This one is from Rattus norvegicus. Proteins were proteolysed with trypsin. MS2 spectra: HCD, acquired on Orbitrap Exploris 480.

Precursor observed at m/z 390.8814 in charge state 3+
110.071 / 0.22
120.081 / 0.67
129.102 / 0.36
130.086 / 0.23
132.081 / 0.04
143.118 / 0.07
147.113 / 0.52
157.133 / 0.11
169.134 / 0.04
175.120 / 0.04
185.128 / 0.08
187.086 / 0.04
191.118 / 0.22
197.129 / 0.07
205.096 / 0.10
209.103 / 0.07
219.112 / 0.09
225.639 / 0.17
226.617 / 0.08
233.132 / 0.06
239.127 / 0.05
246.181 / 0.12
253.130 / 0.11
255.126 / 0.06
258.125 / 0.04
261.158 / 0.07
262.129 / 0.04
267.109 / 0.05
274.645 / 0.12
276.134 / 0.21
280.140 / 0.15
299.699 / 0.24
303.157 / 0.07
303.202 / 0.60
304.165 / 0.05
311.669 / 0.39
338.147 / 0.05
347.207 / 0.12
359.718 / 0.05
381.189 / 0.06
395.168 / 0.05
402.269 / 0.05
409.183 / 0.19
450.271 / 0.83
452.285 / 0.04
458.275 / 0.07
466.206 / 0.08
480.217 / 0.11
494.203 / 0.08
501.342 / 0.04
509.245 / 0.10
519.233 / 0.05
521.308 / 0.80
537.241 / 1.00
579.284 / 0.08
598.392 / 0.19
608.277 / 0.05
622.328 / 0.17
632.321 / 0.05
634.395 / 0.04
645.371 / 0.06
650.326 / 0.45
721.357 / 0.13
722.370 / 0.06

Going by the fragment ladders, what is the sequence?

The precursor is at m/z 390.8814, its charge is 3+, and its neutral mass is 1169.622 Da.

y series, read from the C-terminus, starting from water plus a proton (19.018):
y1 147.113: +128.095 = K
y2 246.181: +99.068 = V
y3 303.202: +57.021 = G
y4 450.271: +147.069 = F
y5 521.308: +71.037 = A
y6 634.395: +113.087 = L/I
Spacing between the final y ion and MH+: 536.23 = unidentified residues

Reading from the N-terminal end, the b series starts at a proton (1.007):
b? 280.140: +279.133 = unidentified residues
b? 409.183: +129.043 = E
b? 480.217: +71.034 = A
b? 537.241: +57.024 = G
b? 650.326: +113.085 = L/I
b? 721.357: +71.031 = A

The steps fix [279.133 Da]EAGLAFGVK, where a mass stands for residues that they leave open. L = Leu or Ile.

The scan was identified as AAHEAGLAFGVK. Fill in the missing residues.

279.133 = AAH (calculated 279.133)
Whole peptide: calculated 1169.619 Da, measured 1169.622.

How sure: 0.99
Ion assignments: y1 (147.11); y2 (246.18); y3 (303.20); y4 (450.27); y4^2 (225.64); y5 (521.31); y5^2 (261.16); y6 (634.40); b3 (280.14); b4 (409.18); b4^2 (205.10); b5 (480.22); b6 (537.24); b7 (650.33); b8 (721.36); y1-H2O (129.10); y1-NH3 (130.09); b3-H2O (262.13); b6-H2O (519.23); b7-H2O (632.32); a4 (381.19); a6 (509.25); a7 (622.33); internal LA-CO (157.13); internal LA (185.13); internal AF-CO (191.12); internal AH (209.10); internal AF (219.11); internal HE (267.11); internal AFG (276.13); internal FGV (304.17); internal AHE (338.15); internal HEAG (395.17); H immonium (110.07); F immonium (120.08)